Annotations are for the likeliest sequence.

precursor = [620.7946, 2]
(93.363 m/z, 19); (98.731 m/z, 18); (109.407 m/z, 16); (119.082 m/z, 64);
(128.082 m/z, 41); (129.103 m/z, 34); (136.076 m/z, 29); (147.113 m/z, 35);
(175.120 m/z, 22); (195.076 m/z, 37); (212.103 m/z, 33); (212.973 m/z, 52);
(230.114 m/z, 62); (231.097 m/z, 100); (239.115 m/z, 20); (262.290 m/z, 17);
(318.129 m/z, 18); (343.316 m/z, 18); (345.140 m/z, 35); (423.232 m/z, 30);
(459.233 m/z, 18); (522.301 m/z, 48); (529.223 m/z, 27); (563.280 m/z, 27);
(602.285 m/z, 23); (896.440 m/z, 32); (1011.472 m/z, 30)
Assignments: {"y2": 231.097, "b2": 230.114, "b3": 345.140, "b2-H2O": 212.103, "y9": 896.440, "y10": 1011.472, "y5": 529.223, "y3": 318.129}
Best match: TQDPAKAPNSPD, 0.80 / other, 0.20
Neutral mass: 1239.575 Da

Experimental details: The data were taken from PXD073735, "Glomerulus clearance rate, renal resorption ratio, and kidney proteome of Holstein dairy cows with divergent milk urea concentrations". Sampled organism(s): Bos taurus. Conditions of this sample: strain: German Holstein; material: kidney cortex and medulla; medium: total mixed ration, 15% crude protein. Digestion of the proteins employed trypsin. Data were collected on Q Exactive HF.